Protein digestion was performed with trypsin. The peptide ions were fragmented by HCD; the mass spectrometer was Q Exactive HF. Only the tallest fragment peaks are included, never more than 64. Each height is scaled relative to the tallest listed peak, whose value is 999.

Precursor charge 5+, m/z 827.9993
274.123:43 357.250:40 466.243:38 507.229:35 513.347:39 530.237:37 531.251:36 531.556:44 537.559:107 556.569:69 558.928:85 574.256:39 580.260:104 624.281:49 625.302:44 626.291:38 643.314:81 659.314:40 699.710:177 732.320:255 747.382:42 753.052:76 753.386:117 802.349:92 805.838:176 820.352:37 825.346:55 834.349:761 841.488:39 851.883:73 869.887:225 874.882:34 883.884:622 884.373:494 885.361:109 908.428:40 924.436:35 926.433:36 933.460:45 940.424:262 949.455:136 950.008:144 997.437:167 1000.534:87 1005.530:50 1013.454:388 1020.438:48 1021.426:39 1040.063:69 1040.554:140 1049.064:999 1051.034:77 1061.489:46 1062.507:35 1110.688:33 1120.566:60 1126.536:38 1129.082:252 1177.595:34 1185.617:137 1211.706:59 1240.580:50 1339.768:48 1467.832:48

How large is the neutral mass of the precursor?
First m/z − 1.00728, then × 5: 4134.960 Da.

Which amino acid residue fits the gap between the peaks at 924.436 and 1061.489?
The residue mass of histidine (H) is 137.059, which matches the gap of 137.053.

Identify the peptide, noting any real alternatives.
RPPDAGGC[Carbamidomethyl]LHADTDM[Oxidation]GVLC[Carbamidomethyl]PTGC[Carbamidomethyl]TLQQTLLNQERPIK
Estimated confidence: firm
Competing matches: n/a

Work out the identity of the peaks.
357.250 y3, 513.347 y4, 1211.706 y10, 1339.768 y11, 1467.832 y12, 841.488 y14^2+, 950.008 y16^2+, 1000.534 y17^2+, 1049.064 y18^2+, 699.710 y18^3+, 1129.082 y19^2+, 753.052 y19^3+, 1185.617 y20^2+, 466.243 b4, 924.436 b9, 1061.489 b10, 531.251 b10^2+, 624.281 b12^2+, 732.320 b14^2+, 805.838 b15^2+, 537.559 b15^3+, 834.349 b16^2+, 556.569 b16^3+, 883.884 b17^2+, 940.424 b18^2+, 1020.438 b19^2+, 1040.063 y18-18^2+, 1040.554 y18-17^2+, 1120.566 y19-17^2+, 825.346 b16-18^2+, 874.882 b17-18^2+, 274.123 int C[Carbamidomethyl]L, 753.386 y19^3+ iso1